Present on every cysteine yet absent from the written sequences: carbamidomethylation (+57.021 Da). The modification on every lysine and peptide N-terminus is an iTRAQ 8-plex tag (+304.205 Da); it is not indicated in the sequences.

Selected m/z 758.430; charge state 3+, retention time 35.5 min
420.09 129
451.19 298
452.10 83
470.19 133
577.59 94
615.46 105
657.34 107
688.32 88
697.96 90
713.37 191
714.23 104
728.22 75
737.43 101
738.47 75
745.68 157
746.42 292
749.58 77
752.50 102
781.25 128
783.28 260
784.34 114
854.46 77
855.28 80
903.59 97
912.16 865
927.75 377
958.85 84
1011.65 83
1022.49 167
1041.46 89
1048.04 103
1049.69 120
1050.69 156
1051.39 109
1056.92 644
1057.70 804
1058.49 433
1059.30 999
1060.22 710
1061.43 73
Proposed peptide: DTFDRPLIINAFDK 0.99
PTMs: only the fixed ones | Intensity explained: 35% | Cleavages seen: 8 of 13 | Protein match: Fumarate reductase 2 (OSM1, P21375) | Taxon: Saccharomyces cerevisiae | Stretches of unproven order: T2-D4, P6-I9
Annotated peaks:
451.19	y(1) +K
713.37	y(3) +FD
784.34	y(4) +A
746.42	y(10)++
927.75	y(13)++ +TFD
420.09	b(1) +D
783.28	b(4) +TFD
470.19	b(5)++ +R
688.32	b(9)++
854.46	b(12)++ +NAF
912.16	b(13)++ +D
752.50	parent-H2O+++
452.10	y(1) isotope
714.23	y(3) isotope

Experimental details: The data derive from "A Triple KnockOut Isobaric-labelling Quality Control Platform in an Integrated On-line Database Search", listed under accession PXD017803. Species: Saccharomyces cerevisiae. The peptides come from proteins digested with trypsin. Fragmented using CID. Fragment m/z values are accurate only to about 0.5.